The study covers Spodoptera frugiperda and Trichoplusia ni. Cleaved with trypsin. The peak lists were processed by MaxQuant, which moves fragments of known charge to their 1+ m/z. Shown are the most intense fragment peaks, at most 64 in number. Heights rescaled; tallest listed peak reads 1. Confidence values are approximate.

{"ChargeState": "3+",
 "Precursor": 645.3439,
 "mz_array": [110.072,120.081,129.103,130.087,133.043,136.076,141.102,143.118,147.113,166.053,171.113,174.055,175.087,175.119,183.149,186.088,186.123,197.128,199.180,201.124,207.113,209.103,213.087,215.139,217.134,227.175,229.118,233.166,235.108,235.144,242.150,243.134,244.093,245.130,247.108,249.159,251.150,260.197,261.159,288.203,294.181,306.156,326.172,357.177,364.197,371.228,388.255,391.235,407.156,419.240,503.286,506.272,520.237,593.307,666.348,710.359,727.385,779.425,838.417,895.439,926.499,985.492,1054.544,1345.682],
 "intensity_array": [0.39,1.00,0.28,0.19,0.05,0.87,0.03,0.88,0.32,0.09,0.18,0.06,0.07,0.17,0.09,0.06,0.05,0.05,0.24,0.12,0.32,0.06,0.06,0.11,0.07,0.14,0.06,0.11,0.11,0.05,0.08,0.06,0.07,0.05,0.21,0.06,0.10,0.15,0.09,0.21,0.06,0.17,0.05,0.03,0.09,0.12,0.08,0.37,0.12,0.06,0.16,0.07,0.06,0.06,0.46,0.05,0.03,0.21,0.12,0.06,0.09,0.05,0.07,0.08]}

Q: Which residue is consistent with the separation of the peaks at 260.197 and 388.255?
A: The peaks are 128.058 apart, matching glutamine (Q) with residue mass 128.059.

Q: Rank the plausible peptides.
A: GIPAHLSFGQFLYDQLK
ID confidence: confident

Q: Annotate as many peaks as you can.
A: imm F 120.081 | a2 143.118 | imm Y 136.076 | y5 666.348 | imm H 110.072 | int SF-CO 207.113 | y1 147.113 | y1-H2O 129.103 | y6 779.425 | y1-NH3 130.087 | b2 171.113 | int PAH 306.156 | y4 503.286 | y2 260.197 | y3-NH3 371.228 | int LS 201.124 | int YDQ 407.156 | int SF 235.108 | int FL-CO 233.166 | int HL 251.150 | y7 926.499 | int FL 261.159 | y3 388.255 | y11 1345.682 | int QL 242.150 | y8 1054.544 | int PAHLS 506.272 | int DQ 244.093 | int AH 209.103 | int IPAH 419.240 | int LYDQ 520.237 | int GQ 186.088 | int DQL 357.177

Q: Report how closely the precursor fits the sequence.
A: Compared with the calculated m/z (645.3439), the error amounts to 0.0 ppm.

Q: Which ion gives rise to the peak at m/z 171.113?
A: The m/z 171.113 peak is b2, meaning the first 2 residues (GI), charge 1+.

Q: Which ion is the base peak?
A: m/z 120.081 is identified as imm F, representing the immonium ion of phenylalanine.

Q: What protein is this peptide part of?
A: Uncharacterized protein LOC118275279 (LOC118275279, A0A9R0DD59, Spodoptera frugiperda), residues 17 to 33 (other genes whose proteins hold it: 1).